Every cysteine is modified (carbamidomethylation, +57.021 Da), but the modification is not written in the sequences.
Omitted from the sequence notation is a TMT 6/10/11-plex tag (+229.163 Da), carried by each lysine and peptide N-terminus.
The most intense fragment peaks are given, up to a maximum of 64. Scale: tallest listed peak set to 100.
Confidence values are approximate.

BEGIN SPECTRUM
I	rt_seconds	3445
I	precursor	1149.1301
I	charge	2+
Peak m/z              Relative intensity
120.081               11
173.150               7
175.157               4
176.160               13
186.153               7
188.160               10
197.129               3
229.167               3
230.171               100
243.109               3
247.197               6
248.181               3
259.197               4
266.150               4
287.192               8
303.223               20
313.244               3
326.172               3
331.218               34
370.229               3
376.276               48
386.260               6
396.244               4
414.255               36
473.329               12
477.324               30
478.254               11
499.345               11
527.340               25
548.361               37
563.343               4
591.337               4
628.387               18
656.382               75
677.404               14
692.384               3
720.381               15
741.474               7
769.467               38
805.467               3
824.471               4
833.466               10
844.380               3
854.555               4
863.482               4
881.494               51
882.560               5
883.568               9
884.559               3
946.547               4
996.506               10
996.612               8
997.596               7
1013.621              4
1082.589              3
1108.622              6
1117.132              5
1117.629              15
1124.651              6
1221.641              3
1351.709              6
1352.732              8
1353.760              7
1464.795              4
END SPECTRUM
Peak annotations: 376.276 (y1), 477.324 (y2), 548.361 (y3), 677.404 (y4), 824.471 (y5), 881.494 (y6), 1351.709 (y10), 1464.795 (y11), 331.218 (b1), 478.254 (b2), 591.337 (b3), 720.381 (b4), 833.466 (b5), 946.547 (b6), 863.482 (y6-H2O), 414.255 (b2-CH4SO), 527.340 (b3-CH4SO), 656.382 (b4-CH4SO), 769.467 (b5-CH4SO), 1124.651 (b8-CH4SO), 303.223 (a1), 563.343 (a3), 692.384 (a4), 805.467 (a5), 1117.132 (precursor-CH4SO²⁺), 120.081 (immonium F), 230.171 (tag ion)
Best candidate: TM[Oxidation]LELLNQLDGFEATK
Estimated confidence: 99%
Molecular formula: C96[13C]8H171N21[15N]2O32S
Calculated monoisotopic mass: 2296.2390 Da
Precursor mass error: +2.9 ppm
From protein: 26S proteasome regulatory subunit 8 (Psmc5, P62196)
Location: 272-287
Organism: Mus musculus

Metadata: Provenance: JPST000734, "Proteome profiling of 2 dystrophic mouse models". Organism of origin: Mus musculus. Proteome profiling of tibialis anterior muscle from wild-type C57BL/6 mice and two dystrophin-deficient Duchenne muscular dystrophy models (mdx and mdx52) at three ages, with three mice per group. Each age was analysed as one TMT10 set containing all three genotypes, then fractionated by peptide isoelectric focusing. Recorded for this sample: strain: C57BL/6 background; material: tibialis anterior muscle; health: mixed: healthy and Duchenne muscular dystrophy models; time: 80 weeks of age; multiplexed genotypes: wild type, mdx, mdx52 (3 mice each); fraction: IEF fraction 28. Cleavage enzyme: trypsin. Instrument used: Q Exactive. Fragmentation used: HCD.